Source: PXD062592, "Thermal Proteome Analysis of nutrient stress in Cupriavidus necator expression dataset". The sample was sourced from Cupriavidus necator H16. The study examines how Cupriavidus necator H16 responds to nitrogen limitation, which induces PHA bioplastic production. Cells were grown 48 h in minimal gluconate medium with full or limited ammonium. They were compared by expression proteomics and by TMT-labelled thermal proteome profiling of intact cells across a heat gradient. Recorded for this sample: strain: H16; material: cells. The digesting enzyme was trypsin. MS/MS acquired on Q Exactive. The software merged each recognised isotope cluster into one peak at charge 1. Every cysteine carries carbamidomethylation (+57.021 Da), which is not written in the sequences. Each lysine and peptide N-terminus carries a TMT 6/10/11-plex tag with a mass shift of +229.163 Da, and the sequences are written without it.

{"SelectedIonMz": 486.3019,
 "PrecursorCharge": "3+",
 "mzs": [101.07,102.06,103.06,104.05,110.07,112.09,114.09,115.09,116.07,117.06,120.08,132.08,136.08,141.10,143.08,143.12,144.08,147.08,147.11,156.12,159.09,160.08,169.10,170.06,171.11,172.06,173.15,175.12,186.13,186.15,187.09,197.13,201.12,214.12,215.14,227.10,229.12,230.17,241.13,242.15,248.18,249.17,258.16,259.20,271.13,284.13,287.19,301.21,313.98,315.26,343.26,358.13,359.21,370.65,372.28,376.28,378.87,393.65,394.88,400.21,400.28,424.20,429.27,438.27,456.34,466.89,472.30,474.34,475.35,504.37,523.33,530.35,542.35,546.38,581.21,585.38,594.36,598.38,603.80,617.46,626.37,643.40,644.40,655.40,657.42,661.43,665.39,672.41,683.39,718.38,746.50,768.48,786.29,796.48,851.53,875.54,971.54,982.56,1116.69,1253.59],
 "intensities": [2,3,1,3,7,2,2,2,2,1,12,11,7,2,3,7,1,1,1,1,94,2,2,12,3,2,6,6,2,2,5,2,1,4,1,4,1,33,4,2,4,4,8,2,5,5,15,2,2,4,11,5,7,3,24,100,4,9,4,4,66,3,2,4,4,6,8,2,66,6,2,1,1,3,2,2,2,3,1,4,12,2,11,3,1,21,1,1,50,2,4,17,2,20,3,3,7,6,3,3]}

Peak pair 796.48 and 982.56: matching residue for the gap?
The gap equals 186.08 and corresponds to tryptophan (W), which has a residue mass of 186.08.

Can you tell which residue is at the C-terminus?
It is lysine (K).

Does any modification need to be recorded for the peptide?
None.

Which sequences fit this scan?
GIPEGLWVK
ID confidence: 0.99

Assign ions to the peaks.
m/z 102.06: immonium E
m/z 143.12: int GL-CO
m/z 159.09: immonium W
m/z 171.11: int GL
m/z 227.10: int PE
m/z 230.17: intact tag
m/z 259.20: a1
m/z 284.13: int PEG
m/z 287.19: b1
m/z 372.28: a2
m/z 376.28: y1
m/z 400.28: b2
m/z 475.35: y2
m/z 598.38: a4
m/z 626.37: b4
m/z 644.40: y3-NH3
m/z 655.40: a5
m/z 661.43: y3
m/z 665.39: b5-H2O
m/z 683.39: b5
m/z 768.48: a6
m/z 796.48: b6
m/z 982.56: b7

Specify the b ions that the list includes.
b1, b2, b4, b5, b6 and b7.

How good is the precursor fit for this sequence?
Taking 486.3025 as the calculated m/z, the error equals -1.1 ppm.

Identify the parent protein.
Acetyl-coenzyme A carboxylase carboxyl transferase subunit beta (accD, Q0K8H8), residues 22 to 30.